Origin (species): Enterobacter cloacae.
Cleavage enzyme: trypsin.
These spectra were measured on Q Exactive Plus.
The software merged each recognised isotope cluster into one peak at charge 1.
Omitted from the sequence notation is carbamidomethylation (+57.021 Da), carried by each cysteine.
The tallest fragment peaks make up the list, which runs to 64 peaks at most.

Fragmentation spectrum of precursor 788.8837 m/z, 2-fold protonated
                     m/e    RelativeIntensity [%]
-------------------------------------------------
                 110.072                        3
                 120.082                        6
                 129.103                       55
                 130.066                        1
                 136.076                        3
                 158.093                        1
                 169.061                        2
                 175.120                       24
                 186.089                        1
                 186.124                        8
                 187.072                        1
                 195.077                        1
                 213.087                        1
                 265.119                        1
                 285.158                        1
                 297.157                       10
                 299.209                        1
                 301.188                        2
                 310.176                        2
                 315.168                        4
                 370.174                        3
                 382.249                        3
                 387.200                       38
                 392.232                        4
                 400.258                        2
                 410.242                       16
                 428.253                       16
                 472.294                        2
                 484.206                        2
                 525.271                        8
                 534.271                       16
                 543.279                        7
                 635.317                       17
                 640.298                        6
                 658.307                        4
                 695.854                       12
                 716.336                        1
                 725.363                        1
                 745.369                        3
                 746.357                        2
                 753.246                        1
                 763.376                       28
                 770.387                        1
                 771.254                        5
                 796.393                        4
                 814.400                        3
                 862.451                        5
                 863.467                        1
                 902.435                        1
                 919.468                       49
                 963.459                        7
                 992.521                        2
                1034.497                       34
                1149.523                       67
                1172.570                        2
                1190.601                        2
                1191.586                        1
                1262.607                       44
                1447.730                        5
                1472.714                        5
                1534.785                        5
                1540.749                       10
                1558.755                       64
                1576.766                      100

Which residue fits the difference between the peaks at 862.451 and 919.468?
It works out to 57.017, which fits glycine (G) (residue mass 57.021).

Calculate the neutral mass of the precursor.
Neutral mass = 2 × (m/z − 1.00728) = 1575.753 Da.

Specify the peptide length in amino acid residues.
The peptide has 14 residues.

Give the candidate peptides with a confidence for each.
EGKLDDGVQTFPDR, probability 99%

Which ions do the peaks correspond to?
immonium F: 120.082
y1-17: 158.093
b2-18: 169.061
y1: 175.120
int(GK): 186.124
b2: 187.072
int(PD): 213.087
int(GVQ): 285.158
b3-18: 297.157
int(GKL): 299.209
b3: 315.168
y3-17: 370.174
y3: 387.200
a4: 400.258
b4-18: 410.242
b4: 428.253
b5-18: 525.271
y4: 534.271
b5: 543.279
y5: 635.317
b6-18: 640.298
b6: 658.307
y12(2+): 695.854
y6-18: 745.369
y6-17: 746.357
y6: 763.376
b8-18: 796.393
b8: 814.400
y7: 862.451
y8-17: 902.435
y8: 919.468
y9: 1034.497
y10: 1149.523
b11-18: 1172.570
y11: 1262.607
y13: 1447.730
p: 1576.766

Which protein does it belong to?
Putative glucose-6-phosphate 1-epimerase (TUM16652_01370, A0ABD0BJ04), residues 193 to 206 (shared; other genes: 1).

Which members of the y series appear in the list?
y1, y3, y4, y5, y6, y7, y8, y9, y10, y11, y12 and y13.